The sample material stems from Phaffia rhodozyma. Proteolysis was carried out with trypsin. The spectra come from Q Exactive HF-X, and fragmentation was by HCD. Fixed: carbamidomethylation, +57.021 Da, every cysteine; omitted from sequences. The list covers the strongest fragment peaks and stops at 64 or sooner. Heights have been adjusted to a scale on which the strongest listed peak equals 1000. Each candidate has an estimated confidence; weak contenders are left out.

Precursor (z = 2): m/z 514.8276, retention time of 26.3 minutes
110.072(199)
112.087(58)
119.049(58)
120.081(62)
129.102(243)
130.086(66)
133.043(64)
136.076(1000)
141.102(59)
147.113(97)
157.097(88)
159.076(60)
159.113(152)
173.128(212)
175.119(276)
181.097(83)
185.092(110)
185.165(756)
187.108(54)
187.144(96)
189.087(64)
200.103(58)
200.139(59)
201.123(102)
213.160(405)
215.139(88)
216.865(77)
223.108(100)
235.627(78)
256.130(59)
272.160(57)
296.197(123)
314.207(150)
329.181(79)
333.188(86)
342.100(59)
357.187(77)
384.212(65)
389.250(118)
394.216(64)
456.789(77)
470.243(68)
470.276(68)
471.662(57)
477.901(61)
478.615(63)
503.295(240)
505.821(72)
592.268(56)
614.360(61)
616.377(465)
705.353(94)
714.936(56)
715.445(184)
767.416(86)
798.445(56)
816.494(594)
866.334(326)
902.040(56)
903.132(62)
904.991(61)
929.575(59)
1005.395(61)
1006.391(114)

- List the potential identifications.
  * VLTVINK(gg)K	confident, 99%

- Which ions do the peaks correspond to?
  185.17 a2; 816.49 y6; 616.38 y4; 213.16 b2; 129.10 y1-H2O; 503.30 y3; 715.45 y5; 314.21 b3; 296.20 b3-H2O; 389.25 y2; 147.11 y1; 505.82 p-H2O^2; 130.09 y1-NH3; 929.58 y7

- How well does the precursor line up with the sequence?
  The calculated m/z equals 514.8268; accordingly, the error equals +1.6 ppm.

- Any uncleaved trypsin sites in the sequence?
  None.

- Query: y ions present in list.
  y1, y2, y3, y4, y5, y6 and y7.

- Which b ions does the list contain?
  b2 and b3.